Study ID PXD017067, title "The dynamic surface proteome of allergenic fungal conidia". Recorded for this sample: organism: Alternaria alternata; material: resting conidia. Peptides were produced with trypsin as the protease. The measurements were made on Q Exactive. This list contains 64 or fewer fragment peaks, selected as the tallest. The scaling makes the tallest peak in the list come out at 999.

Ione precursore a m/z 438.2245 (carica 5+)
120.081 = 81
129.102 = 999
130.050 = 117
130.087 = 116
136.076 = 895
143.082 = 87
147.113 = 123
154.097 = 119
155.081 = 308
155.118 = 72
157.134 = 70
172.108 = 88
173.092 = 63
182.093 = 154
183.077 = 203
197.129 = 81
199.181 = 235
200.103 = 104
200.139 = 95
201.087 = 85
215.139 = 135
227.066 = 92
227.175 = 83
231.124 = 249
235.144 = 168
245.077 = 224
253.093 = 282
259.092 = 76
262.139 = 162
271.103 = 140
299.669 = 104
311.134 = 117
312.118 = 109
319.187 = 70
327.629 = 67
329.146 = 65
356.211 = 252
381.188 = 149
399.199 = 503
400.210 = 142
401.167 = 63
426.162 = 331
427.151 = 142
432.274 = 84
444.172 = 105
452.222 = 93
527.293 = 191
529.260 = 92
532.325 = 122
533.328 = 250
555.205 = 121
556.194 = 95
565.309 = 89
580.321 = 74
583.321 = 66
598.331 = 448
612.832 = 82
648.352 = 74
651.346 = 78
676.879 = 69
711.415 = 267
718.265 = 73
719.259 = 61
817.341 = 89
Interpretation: QAEDEYVKAAEEILAKHDK [secure]
Calculated mass: 2186.0855 Da
Share of listed intensity explained: 74%
Source protein: ACB domain-containing protein (AA0117_g725, A0A177DVP9)
Protein positions: 80-98
Measured neutral mass: 2186.086 Da
Order taken from the database: Q1-A2, E5-V7, A9-I13
Fragment ions: 129.102 y1-H2O+, 130.087 y1-NH3+, 136.076 imm Y, 143.082 int AA, 147.113 y1+, 172.108 a2+, 173.092 int AE-CO, 182.093 b2-H2O+, 183.077 b2-NH3+, 199.181 int IL-CO, 200.103 b2+, 200.139 int KA, 201.087 int AE, 227.066 int ED-H2O, 227.175 int IL, 245.077 int ED, 253.093 int HD, 259.092 int EE, 262.139 y2+, 299.669 y5++, 311.134 b3-H2O+, 312.118 b3-NH3+, 329.146 b3+, 356.211 y6++, 381.188 y3-H2O+, 399.199 y3+, 401.167 int AAEE, 426.162 b4-H2O+, 427.151 b4-NH3+, 444.172 b4+, 452.222 int AKHD, 527.293 y4+, 555.205 b5-H2O+, 556.194 b5-NH3+, 580.321 y5-H2O+, 598.331 y5+, 612.832 y11++, 676.879 y12++, 711.415 y6+, 718.265 b6-H2O+, 719.259 b6-NH3+, 817.341 b7-H2O+